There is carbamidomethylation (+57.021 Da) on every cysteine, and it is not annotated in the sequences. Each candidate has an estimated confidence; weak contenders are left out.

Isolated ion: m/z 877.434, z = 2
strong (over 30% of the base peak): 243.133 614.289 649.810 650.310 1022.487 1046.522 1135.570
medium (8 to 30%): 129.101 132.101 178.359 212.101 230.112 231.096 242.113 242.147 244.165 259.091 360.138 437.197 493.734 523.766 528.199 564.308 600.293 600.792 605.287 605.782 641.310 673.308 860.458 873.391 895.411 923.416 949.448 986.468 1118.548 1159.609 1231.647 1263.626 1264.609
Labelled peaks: 1022.487 b10+; 243.133 y2-H2O+; 1135.570 b11+; 923.416 b9+; 1263.626 b12+; 360.138 TEE internal; 132.101 y1+; 437.197 SSYV internal; 1118.548 b11-NH3+
ID: KQGGSQSSYVLQTEEL, 90%
Mods: none
Molecular formula: C74H120N20O29
Bonds covered: 5 of 15
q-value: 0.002
Order not shown by the fragments: K1-Y9, T13-E15

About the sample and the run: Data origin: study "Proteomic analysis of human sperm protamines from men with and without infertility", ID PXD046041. Source species: Homo sapiens. Experimental condition: material: sperm; extract: acid-extracted protamines, gel bands of protamine 1 and 2. Digestion was done with trypsin. Instrument of acquisition: Orbitrap Fusion Lumos.